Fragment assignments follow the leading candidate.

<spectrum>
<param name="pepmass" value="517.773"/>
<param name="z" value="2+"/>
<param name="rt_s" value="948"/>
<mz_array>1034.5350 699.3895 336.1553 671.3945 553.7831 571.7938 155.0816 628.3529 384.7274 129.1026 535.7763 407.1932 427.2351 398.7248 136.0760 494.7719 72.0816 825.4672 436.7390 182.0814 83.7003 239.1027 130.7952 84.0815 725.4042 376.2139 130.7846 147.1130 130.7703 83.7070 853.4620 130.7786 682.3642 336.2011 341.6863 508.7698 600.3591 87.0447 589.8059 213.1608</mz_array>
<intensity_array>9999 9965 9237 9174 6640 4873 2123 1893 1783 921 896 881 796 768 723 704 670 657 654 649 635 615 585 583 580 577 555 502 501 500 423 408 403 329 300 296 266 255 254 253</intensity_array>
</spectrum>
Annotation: {"y1": 182.0814, "y2": 239.1027, "y3": 336.1553, "y4": 407.1932, "b6": 628.3529, "b7": 699.3895, "b8++": 398.7248, "b9": 853.4620, "b9++": 427.2351, "b7-NH3": 682.3642, "b7-NH3++": 341.6863, "a6": 600.3591, "a7": 671.3945, "a9": 825.4672, "precursor-H2O++": 508.7698, "precursor": 1034.5350, "K-NH3 immonium": 84.0815, "Y immonium": 136.0760}
Candidates, best first:
* GRKTGQAPGY: good
Intensity explained: 65%
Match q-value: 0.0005
Source protein: Cytochrome c (CYCS, P99999)
Precursor neutral mass: 1033.531 Da

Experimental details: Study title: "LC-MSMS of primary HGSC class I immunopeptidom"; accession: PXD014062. The material is from Homo sapiens. The sample: material: ovarian tumor tissue; clinical group: high-grade serous ovarian carcinoma; extract: MHC class I immunoprecipitated peptides (W6/32). No protease was used to prepare these peptides. Spectra were acquired on Q Exactive HF.